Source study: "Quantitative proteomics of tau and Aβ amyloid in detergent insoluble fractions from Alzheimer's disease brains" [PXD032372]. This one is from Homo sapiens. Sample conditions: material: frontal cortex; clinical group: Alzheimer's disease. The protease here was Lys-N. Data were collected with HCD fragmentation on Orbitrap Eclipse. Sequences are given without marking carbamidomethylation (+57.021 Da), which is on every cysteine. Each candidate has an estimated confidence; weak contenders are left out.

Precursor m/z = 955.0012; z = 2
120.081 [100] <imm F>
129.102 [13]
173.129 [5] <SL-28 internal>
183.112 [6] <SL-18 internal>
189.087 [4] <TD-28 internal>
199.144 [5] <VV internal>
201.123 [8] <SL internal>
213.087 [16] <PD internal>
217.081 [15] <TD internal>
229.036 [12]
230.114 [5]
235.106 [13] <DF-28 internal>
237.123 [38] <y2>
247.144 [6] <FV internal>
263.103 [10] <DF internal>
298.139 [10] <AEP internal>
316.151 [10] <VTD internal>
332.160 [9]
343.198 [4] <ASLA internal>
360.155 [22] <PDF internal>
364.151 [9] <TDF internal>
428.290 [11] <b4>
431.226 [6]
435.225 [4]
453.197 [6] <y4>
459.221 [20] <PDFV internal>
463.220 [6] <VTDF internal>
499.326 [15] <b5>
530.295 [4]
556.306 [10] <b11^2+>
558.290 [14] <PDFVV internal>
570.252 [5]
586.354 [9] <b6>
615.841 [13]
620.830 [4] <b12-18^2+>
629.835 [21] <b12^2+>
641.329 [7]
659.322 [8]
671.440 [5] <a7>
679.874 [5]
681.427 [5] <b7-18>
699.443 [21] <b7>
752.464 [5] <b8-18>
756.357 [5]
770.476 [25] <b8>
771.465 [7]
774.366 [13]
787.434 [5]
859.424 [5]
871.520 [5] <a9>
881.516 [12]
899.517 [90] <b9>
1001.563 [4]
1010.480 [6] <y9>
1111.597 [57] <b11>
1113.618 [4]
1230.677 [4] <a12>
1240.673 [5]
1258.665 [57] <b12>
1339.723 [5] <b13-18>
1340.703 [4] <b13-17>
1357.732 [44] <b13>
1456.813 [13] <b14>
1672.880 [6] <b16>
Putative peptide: KSLVASLAEPDFVVTDFA
Reliability: confident
Calculated monoisotopic mass: 1907.9880 Da; Error: -0.1 ppm; Matched intensity: 83%; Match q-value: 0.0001; Organism: Homo sapiens; Observed mass: 1907.988 Da; Order not shown by the fragments: K1-V4, P10-D11, T15-D16, F17-A18